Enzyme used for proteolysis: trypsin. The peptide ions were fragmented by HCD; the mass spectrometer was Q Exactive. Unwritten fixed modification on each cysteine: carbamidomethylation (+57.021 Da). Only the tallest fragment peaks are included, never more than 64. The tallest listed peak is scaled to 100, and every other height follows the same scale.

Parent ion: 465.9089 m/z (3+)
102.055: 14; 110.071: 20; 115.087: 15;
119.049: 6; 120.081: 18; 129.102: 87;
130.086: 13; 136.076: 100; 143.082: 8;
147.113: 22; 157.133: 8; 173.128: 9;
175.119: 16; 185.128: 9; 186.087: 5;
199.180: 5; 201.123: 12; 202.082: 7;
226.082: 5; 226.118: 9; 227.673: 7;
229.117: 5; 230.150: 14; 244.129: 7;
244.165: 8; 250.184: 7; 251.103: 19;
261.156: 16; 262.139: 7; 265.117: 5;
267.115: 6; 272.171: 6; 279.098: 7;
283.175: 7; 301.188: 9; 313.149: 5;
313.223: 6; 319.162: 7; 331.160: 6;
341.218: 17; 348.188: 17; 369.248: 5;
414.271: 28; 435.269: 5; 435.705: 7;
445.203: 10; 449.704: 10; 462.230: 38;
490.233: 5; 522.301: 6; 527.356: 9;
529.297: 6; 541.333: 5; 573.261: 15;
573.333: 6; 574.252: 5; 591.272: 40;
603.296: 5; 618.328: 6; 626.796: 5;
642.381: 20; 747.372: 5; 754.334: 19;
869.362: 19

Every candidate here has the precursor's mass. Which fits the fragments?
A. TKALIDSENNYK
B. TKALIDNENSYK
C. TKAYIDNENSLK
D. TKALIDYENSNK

Which one? D, TKALIDYENSNK.

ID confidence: 99%
Ion assignments: y1 at 147.11; y2 at 261.16; y3 at 348.19; y4 at 462.23; y5 at 591.27; y6 at 754.33; y7 at 869.36; b2 at 230.15; b3 at 301.19; b4 at 414.27; b5 at 527.36; b6 at 642.38; y1-H2O at 129.10; y1-NH3 at 130.09; y2-NH3 at 244.13; y3-NH3 at 331.16; y4-NH3 at 445.20; y5-H2O at 573.26; b3-H2O at 283.18; int AL-CO at 157.13; int AL at 185.13; int ID-CO at 201.12; int NS at 202.08; int ID at 229.12; int DY-CO at 251.10; int DY at 279.10; int KAL at 313.22; immonium E at 102.06; immonium Y at 136.08